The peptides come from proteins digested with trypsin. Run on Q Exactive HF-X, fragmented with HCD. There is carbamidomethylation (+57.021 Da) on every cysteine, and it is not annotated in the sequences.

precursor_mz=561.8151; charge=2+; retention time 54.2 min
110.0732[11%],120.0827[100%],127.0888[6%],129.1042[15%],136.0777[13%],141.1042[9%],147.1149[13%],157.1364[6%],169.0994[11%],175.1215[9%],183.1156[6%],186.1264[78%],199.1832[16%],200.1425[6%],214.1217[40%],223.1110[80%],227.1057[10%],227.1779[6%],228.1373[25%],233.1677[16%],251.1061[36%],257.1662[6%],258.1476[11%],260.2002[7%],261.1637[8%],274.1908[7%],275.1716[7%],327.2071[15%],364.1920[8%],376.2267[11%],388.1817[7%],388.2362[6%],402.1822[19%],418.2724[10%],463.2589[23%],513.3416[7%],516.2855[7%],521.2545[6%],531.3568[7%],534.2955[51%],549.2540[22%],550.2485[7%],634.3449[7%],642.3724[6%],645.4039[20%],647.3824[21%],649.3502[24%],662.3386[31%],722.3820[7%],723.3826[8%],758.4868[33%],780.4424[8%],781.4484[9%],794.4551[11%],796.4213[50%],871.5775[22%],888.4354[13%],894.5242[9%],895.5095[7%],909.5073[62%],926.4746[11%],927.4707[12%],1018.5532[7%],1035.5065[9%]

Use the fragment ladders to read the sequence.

The precursor ion (m/z 561.8151, charge 2+) has a neutral mass of 1121.616 Da.

The y ions, taken from the C-terminus, build up from water plus a proton (19.018):
y1 175.1215: +156.1037 = R
y ion 388.2362: +213.1147 = a gap (could be G + R, or N + V, in either order)
y ion 649.3502: +261.1140 = a gap (could be F + N, in either order)
y ion 796.4213: +147.0711 = F
y ion 909.5073: +113.0860 = L/I
Final y -> MH+: 213.12 = a gap (could be G + R, or N + V, in either order)

With a proton (1.007) as the starting point, the b ladder from the N-terminus reads:
b2 214.1217: +213.1144 = a gap (could be G + R, or N + V, in either order)
b3 327.2071: +113.0854 = L/I

Partial sequence: [213.1144 Da]LF[261.1140 Da][213.1147 Da]R. Mass does not tell L from I, so L stands for either.

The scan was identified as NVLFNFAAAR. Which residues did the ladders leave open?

NV weighs 213.111, for the gap of 213.1144.
NF weighs 261.111, for the gap of 261.1140.
AAA weighs 213.111, for the gap of 213.1147.
The whole peptide comes to 1121.598 Da, against 1121.616 measured.

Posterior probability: 99%
Labelled peaks: 120.0827 [imm(F)], 175.1215 [y1], 186.1264 [a2], 214.1217 [b2], 327.2071 [b3], 388.2362 [y4], 649.3502 [y6], 796.4213 [y7], 909.5073 [y8]
Likely also present: SYIINLSAIK, charge 2, m/z 561.34; its peaks: 147.1149 [y1], 251.1061 [b2], 260.2002 [y2], 364.1920 [b3], 418.2724 [y4], 531.3568 [y5], 645.4039 [y6], 758.4868 [y7], 871.5775 [y8]